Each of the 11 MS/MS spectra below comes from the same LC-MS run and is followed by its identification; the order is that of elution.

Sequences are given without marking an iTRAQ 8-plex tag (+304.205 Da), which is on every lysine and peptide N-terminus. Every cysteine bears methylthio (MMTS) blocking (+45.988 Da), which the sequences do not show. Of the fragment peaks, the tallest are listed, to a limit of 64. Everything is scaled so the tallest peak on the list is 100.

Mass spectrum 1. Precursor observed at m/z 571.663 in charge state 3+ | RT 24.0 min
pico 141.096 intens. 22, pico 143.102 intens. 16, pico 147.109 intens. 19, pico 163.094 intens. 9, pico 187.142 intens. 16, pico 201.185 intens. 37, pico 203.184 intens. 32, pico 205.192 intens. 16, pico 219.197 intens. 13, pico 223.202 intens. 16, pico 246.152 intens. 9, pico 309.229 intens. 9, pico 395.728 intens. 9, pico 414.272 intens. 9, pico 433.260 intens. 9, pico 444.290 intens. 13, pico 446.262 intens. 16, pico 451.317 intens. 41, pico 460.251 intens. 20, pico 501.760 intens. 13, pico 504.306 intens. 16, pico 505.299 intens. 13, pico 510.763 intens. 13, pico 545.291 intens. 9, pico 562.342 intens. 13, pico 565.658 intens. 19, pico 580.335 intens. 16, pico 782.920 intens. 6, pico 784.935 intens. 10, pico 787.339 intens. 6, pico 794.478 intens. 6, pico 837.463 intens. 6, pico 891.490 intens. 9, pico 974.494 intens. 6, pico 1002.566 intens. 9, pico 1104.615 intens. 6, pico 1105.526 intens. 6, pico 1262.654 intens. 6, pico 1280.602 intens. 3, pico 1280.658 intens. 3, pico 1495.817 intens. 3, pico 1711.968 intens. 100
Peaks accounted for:
395.728 → b5++
451.317 → y1
460.251 → b6++
501.760 → b7-H2O++
510.763 → b7++
562.342 → y2-H2O
565.658 → p-H2O+++
794.478 → y4
1262.654 → b9
Likeliest peptide: RASNGETLEK - high, 90%
Molecular formula: C58[13C]14H125N21[15N]2O24; Bonds covered: 4 of 9; Protein's organism: Homo sapiens; Observed mass: 1711.967 Da

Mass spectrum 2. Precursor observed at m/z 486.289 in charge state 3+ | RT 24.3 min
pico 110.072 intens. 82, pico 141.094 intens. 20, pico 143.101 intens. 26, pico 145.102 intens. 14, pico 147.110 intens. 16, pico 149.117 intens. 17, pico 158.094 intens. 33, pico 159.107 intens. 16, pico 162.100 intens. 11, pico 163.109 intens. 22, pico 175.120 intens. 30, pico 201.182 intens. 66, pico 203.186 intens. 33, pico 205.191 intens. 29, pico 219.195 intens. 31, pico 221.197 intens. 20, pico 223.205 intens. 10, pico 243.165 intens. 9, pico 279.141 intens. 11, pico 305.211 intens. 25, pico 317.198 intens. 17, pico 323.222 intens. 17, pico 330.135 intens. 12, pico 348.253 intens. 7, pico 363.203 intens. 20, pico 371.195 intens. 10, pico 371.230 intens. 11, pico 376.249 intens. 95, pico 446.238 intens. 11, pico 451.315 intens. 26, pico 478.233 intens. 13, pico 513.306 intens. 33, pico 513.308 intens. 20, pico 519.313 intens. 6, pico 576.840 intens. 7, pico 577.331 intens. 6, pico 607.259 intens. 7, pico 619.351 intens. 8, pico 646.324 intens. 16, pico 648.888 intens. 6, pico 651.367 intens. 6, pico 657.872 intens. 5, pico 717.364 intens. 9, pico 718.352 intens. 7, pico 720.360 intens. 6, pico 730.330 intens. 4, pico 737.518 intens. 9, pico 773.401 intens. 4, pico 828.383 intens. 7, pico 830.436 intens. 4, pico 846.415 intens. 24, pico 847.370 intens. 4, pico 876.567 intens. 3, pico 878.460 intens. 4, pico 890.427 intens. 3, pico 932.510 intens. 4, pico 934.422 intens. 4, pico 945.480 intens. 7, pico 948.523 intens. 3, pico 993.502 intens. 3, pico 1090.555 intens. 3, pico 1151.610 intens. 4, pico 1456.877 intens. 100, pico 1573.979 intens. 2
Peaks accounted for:
158.094 → y1-NH3
175.120 → y1
363.203 → y3
478.233 → y4
607.259 → y5
720.360 → y6
737.518 → b1
1456.877 → p
Likeliest peptide: KLEDSTR - high, 90%
Molecular formula: C48[13C]14H109N17[15N]2O20; Bonds covered: 5 of 6; Protein's organism: Homo sapiens; Observed mass: 1455.845 Da

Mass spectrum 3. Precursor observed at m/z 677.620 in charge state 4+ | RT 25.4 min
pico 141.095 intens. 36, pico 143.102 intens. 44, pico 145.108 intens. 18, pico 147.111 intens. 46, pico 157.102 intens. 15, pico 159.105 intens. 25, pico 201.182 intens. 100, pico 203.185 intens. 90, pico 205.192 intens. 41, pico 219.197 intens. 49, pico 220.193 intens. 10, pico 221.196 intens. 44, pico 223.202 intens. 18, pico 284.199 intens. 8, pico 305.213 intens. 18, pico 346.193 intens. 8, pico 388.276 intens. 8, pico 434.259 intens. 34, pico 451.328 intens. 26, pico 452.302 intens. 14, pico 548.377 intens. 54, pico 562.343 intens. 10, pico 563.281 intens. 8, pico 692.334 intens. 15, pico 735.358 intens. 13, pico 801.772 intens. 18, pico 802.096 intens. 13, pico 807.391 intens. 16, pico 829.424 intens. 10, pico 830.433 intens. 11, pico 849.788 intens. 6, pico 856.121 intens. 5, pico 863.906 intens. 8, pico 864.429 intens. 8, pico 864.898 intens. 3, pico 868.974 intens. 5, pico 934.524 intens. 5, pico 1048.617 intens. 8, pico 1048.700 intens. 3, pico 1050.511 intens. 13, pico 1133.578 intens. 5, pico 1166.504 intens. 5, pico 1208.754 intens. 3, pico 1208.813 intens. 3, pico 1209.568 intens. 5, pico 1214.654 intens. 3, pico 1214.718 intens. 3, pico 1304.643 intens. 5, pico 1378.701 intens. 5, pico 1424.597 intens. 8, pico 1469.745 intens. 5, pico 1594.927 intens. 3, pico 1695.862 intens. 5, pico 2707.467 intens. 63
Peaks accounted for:
305.213 → intact tag
434.259 → b1
451.328 → y1
548.377 → y2
692.334 → b3
735.358 → b7++
807.391 → b4
864.429 → b9++
1469.745 → b7
Likeliest peptide: EEEDKDDEEKPK - high, 90%
Molecular formula: C88[13C]28H191N27[15N]4O41; Bonds covered: 7 of 11; Observed mass: 2706.451 Da

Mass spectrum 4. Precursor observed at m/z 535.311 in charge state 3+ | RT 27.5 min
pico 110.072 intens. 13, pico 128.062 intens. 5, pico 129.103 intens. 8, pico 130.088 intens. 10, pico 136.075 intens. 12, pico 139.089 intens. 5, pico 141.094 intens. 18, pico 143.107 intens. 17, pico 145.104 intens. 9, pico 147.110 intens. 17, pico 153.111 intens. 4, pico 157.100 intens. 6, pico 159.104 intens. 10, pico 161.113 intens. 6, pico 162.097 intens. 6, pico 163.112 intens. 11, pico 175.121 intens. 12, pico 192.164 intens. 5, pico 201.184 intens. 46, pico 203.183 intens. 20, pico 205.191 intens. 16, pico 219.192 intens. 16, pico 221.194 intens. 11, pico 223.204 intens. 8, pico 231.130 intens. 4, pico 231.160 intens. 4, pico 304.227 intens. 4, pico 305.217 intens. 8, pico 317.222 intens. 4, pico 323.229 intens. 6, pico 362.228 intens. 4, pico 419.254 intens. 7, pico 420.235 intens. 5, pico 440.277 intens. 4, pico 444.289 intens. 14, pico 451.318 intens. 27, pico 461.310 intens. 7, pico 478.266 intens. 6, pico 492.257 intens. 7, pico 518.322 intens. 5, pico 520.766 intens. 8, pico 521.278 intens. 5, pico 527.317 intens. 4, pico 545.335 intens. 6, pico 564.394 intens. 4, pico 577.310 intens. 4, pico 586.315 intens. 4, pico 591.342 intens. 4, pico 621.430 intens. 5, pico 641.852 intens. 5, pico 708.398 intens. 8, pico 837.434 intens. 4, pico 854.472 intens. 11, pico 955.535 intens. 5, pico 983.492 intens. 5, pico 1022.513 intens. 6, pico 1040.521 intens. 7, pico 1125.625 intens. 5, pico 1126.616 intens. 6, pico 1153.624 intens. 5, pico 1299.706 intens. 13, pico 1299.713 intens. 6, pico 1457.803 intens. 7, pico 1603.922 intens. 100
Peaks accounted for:
136.075 → imm. Y
231.160 → b1++
451.318 → y1
461.310 → b1
492.257 → b5++
520.766 → b6++
545.335 → b2-NH3
564.394 → y2
577.310 → b7++
621.430 → y3
708.398 → b3-NH3
837.434 → b4-NH3
854.472 → b4
983.492 → b5
1022.513 → b6-H2O
1040.521 → b6
1125.625 → y7-H2O
1126.616 → y7-NH3
1153.624 → b7
1603.922 → p
Likeliest peptide: RTYEEGLK - very high, 98%
Molecular formula: C57[13C]14H118N18[15N]2O21; Bonds covered: 5 of 7; Protein's organism: Homo sapiens; Observed mass: 1602.911 Da

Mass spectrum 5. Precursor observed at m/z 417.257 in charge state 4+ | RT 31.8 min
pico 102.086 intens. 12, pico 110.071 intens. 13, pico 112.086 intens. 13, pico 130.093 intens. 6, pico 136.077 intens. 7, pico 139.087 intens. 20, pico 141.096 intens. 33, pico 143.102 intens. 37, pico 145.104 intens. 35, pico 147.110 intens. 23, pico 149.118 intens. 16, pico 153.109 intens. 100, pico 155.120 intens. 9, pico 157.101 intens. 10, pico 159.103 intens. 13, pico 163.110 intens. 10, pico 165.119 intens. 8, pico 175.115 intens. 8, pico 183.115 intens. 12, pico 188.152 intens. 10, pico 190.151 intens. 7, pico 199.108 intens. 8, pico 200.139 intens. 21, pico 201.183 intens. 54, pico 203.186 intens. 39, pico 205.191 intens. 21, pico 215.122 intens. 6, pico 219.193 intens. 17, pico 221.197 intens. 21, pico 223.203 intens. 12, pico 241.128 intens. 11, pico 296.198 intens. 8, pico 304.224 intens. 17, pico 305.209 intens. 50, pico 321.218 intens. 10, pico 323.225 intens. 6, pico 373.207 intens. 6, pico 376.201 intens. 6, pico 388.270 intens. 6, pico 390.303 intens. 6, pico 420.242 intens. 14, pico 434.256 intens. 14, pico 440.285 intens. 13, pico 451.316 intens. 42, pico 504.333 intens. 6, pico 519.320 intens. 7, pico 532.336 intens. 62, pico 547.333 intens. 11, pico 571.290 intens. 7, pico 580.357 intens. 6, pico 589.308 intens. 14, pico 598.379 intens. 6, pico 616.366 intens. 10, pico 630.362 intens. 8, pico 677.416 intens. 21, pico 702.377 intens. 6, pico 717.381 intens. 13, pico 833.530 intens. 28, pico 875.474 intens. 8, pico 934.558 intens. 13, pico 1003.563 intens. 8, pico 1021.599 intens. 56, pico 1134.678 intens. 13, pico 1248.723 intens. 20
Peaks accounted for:
112.086 → imm. R-NH3
390.303 → a1
451.316 → y1
532.336 → b2
580.357 → y2
677.416 → y3
833.530 → y4
934.558 → y5
1021.599 → y6
1134.678 → y7
1248.723 → y8
Likeliest peptide: LNLSTRPEK - very high, 99%
Molecular formula: C59[13C]14H128N20[15N]2O21; Bonds covered: 8 of 8; Protein's organism: Homo sapiens; Observed mass: 1664.999 Da

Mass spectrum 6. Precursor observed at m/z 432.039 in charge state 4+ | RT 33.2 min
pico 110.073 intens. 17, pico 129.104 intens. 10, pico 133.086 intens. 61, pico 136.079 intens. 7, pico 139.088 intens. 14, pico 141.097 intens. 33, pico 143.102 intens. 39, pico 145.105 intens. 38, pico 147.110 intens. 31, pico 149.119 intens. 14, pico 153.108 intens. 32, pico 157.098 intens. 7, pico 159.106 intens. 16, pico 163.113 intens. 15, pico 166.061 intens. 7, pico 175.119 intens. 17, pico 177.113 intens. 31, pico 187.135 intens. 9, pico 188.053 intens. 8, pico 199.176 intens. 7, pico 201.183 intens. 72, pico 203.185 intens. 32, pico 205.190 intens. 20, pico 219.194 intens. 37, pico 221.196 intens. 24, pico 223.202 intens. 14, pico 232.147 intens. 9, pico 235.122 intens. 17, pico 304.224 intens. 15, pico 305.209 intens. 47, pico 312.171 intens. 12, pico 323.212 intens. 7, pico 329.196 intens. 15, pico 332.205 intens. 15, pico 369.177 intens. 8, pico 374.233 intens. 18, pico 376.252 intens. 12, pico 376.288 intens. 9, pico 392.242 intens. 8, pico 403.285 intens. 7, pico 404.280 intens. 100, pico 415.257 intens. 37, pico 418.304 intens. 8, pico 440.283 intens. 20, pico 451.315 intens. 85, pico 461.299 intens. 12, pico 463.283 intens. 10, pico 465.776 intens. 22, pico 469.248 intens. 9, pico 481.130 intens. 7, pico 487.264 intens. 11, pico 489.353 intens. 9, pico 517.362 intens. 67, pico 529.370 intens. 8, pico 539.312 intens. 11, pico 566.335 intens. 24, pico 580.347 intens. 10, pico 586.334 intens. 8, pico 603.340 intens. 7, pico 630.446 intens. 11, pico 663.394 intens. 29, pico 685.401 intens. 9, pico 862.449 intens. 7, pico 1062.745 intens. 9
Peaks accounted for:
305.209 → intact tag
332.205 → y3++
376.288 → a1
404.280 → b1
451.315 → y1
517.362 → b2
566.335 → y2
630.446 → b3
663.394 → y3
1062.745 → b4
Likeliest peptide: VILKPDK - very high, 99%
Molecular formula: C59[13C]21H141N18[15N]3O19; Bonds covered: 6 of 6; Protein's organism: Homo sapiens; Observed mass: 1724.127 Da

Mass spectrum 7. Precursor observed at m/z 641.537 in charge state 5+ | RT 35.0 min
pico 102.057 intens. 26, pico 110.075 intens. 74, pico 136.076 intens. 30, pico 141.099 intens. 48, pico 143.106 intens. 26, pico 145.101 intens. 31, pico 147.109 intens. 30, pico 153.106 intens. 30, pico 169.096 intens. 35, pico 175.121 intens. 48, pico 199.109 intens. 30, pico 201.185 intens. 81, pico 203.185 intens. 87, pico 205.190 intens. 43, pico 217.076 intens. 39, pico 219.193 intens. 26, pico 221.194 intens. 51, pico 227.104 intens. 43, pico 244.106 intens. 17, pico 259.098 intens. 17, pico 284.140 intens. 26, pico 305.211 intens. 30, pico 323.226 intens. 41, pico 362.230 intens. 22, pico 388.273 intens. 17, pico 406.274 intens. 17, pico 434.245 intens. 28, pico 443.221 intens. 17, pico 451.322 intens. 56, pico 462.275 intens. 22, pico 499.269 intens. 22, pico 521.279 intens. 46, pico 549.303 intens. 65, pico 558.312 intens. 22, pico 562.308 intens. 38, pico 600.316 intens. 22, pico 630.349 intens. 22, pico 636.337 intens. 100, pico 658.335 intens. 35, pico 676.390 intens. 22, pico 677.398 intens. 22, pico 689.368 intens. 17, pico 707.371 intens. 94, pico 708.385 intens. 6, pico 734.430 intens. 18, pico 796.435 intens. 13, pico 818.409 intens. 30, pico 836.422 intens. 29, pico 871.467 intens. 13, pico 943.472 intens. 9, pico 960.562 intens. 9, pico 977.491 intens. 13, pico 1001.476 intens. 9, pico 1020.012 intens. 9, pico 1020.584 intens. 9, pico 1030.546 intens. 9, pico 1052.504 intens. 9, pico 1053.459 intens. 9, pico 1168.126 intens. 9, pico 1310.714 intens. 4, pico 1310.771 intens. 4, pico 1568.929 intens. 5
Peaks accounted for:
102.057 → imm. E
110.075 → imm. H
175.121 → y1
462.275 → y4
499.269 → b6++
521.279 → b2
549.303 → y5
558.312 → b10+++
630.349 → a3
636.337 → y6
658.335 → b3
689.368 → y7-H2O
707.371 → y7
818.409 → y8-H2O
836.422 → y8
1052.504 → y10
Likeliest peptide: TDHPEIGEGKPTPALSEEASSSSIR - high, 90%
Molecular formula: C122[13C]14H223N37[15N]2O49; Bonds covered: 11 of 24; Protein's organism: Homo sapiens; Observed mass: 3202.649 Da

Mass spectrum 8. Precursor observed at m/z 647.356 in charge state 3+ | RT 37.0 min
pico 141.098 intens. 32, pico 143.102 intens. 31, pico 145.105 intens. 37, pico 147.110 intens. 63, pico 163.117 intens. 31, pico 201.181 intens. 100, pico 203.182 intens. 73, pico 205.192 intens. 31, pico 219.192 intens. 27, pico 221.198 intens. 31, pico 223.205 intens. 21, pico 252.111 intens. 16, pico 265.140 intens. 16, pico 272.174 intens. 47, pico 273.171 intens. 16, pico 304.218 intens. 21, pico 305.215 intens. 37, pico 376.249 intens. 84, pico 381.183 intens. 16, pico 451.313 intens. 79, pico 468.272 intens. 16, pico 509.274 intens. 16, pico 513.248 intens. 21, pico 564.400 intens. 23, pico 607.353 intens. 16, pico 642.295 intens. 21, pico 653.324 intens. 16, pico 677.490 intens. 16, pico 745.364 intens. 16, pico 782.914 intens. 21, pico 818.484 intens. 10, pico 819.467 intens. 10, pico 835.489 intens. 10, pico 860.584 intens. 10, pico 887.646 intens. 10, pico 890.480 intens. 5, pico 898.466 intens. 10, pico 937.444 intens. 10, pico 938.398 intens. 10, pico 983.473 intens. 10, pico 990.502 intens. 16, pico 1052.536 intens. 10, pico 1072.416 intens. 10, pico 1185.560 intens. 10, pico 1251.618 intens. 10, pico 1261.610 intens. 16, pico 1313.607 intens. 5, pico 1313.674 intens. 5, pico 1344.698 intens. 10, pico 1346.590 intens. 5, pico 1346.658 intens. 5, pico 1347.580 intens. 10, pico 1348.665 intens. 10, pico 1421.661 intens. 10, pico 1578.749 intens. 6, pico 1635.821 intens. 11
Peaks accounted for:
376.249 → b1
451.313 → y1
509.274 → b7++
564.400 → y2
677.490 → y3
745.364 → b11++
782.914 → y11++
Likeliest peptide: APSGRDEPCLLK - high, 90%
Molecular formula: C69[13C]14H142N22[15N]2O24S2; Bonds covered: 5 of 11; Protein's organism: Homo sapiens; Observed mass: 1939.046 Da

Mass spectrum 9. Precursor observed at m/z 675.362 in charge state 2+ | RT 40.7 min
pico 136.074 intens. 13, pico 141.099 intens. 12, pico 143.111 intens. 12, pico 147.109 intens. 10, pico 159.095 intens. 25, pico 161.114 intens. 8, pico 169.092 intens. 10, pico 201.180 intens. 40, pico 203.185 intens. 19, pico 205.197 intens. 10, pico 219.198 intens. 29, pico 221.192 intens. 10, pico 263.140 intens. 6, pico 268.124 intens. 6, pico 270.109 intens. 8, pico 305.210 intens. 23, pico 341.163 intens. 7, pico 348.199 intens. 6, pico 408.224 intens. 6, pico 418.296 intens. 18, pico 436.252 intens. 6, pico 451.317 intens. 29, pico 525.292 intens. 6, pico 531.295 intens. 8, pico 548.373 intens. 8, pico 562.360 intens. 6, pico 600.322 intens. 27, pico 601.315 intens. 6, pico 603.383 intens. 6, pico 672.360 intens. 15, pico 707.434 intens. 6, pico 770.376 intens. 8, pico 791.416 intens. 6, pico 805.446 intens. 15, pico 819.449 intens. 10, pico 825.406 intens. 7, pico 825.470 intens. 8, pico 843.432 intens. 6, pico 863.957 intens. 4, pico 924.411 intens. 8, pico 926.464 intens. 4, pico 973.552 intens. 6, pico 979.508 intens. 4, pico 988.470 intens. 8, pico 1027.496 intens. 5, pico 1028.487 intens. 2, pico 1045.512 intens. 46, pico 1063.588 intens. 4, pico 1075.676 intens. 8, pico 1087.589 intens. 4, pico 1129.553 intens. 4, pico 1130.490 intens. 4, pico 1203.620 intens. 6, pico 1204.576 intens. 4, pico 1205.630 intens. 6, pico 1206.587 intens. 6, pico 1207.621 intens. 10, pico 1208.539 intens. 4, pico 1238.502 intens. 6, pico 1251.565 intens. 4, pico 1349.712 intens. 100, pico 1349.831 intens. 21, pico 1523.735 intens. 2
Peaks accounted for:
136.074 → imm. Y
305.210 → intact tag
525.292 → b2
531.295 → y5
672.360 → b3
819.449 → b4
825.406 → y7
988.470 → y8
1349.712 → p
Likeliest peptide: GYFFPTSAR - high, 90%
Molecular formula: C57[13C]7H92N15[15N]O16; Bonds covered: 4 of 8; Protein's organism: Homo sapiens; Observed mass: 1348.709 Da

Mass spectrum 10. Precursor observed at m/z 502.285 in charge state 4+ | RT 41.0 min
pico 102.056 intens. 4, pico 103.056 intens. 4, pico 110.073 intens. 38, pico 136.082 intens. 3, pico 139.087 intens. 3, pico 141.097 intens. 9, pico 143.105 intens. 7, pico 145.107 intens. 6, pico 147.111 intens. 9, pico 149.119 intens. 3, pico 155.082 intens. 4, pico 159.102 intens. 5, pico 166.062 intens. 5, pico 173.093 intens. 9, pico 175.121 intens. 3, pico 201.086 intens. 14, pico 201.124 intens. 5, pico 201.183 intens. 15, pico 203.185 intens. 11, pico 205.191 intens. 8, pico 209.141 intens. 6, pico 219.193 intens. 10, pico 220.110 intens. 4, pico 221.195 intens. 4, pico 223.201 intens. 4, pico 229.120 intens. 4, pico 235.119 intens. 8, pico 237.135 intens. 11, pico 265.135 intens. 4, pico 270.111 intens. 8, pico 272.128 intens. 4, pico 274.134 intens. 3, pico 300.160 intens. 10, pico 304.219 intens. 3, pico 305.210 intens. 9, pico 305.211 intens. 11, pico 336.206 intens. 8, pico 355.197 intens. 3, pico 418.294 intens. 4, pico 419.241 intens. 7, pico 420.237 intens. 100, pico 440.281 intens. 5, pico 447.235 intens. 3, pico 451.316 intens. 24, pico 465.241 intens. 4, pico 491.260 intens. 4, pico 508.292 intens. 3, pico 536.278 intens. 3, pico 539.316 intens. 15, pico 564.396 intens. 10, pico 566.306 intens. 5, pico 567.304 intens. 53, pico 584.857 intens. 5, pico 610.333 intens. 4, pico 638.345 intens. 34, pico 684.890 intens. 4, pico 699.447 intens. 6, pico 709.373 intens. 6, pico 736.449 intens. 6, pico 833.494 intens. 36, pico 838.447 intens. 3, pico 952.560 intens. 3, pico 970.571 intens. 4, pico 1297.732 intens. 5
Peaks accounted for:
110.073 → imm. H
155.082 → int. PG
201.086 → int. AE
235.119 → int. HP
237.135 → int. VH
305.211 → intact tag
420.237 → b1
451.316 → y1
465.241 → int. EVVH
539.316 → a2
564.396 → y2
567.304 → b2
584.857 → y8++
638.345 → b3
684.890 → y10++
709.373 → b4
736.449 → y4
833.494 → y5
952.560 → y6-H2O
970.571 → y6
1297.732 → y9
Likeliest peptide: DFAAEVVHPGDLK - very high, 99%
Molecular formula: C77[13C]14H144N22[15N]2O26; Bonds covered: 10 of 12; Protein's organism: Homo sapiens; Observed mass: 2005.111 Da

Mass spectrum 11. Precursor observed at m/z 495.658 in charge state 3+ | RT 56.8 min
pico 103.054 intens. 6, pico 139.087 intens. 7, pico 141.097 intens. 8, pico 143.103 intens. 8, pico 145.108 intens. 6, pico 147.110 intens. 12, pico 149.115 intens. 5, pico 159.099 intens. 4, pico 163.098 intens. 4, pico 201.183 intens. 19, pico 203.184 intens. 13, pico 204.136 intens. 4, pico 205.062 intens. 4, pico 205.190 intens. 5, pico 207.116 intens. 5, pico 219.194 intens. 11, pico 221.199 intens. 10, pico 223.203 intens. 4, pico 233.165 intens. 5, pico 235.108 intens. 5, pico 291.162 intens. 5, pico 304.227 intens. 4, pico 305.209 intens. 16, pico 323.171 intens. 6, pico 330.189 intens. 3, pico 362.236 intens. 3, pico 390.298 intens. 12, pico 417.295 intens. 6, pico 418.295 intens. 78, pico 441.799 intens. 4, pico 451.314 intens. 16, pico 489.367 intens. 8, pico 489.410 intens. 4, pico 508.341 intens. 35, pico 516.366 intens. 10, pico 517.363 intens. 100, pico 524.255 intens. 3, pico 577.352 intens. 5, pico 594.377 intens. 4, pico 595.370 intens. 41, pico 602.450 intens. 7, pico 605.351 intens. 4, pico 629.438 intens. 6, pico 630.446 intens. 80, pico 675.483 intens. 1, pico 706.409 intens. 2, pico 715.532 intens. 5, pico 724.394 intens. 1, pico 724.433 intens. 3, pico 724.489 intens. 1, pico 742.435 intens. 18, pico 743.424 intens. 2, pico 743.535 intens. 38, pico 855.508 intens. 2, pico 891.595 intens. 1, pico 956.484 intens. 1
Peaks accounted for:
235.108 → int. FS
305.209 → intact tag
390.298 → a1
418.295 → b1
451.314 → y1
489.367 → a2
508.341 → y2
517.363 → b2
577.352 → y3-H2O
595.370 → y3
602.450 → a3
630.446 → b3
715.532 → a4
724.433 → y4-H2O
742.435 → y4
743.535 → b4
855.508 → y5
Likeliest peptide: LVLLFSGK - very high, 99%
Molecular formula: C57[13C]14H121N15[15N]2O16; Bonds covered: 7 of 7; Protein's organism: Homo sapiens; Observed mass: 1483.952 Da

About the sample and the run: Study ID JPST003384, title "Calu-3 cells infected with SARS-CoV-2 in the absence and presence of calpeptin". Species of origin: Homo sapiens. Cell lysate proteins digested and fractionated (apparently cation exchange, CEX fractions); 85 min LC gradient on a TripleTOF 5600. Recorded for this sample: strain: Calu-3; material: cells. Digest: trypsin. Acquired on TripleTOF 5600.